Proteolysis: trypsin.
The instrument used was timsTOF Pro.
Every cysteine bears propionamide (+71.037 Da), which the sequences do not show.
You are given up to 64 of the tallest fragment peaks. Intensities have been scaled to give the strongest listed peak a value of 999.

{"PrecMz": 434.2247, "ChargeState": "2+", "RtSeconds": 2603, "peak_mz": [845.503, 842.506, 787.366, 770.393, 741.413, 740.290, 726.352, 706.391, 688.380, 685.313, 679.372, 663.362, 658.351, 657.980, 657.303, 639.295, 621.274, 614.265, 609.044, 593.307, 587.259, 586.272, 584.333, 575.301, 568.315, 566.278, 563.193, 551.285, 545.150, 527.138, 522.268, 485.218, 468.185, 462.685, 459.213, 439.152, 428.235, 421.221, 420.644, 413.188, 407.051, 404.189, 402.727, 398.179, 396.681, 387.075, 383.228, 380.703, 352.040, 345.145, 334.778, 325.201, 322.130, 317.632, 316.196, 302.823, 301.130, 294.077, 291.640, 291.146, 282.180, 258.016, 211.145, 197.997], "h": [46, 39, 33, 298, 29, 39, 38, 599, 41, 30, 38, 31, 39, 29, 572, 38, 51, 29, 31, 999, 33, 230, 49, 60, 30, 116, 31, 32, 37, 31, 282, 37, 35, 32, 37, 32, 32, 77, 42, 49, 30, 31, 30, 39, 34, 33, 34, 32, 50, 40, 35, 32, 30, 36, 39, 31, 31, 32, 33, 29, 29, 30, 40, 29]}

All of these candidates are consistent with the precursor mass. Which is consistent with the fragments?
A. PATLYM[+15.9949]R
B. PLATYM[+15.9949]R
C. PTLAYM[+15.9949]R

B fits best. The b and y ions that match come to 3 for A, 7 for B and 3 for C.

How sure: fairly high, 95%
Ions assigned: 485.22 (y3+ +YM[+15.9949]R); 586.27 (y4+ +T); 657.30 (y5+ +A); 770.39 (y6+ +L); 211.15 (b2+ +PL); 282.18 (b3+ +A); 383.23 (b4+ +T); 421.22 (y3-CH4SO+); 468.19 (y3-NH3+); 522.27 (y4-CH4SO+); 593.31 (y5-CH4SO+); 639.30 (y5-H2O+); 706.39 (y6-CH4SO+)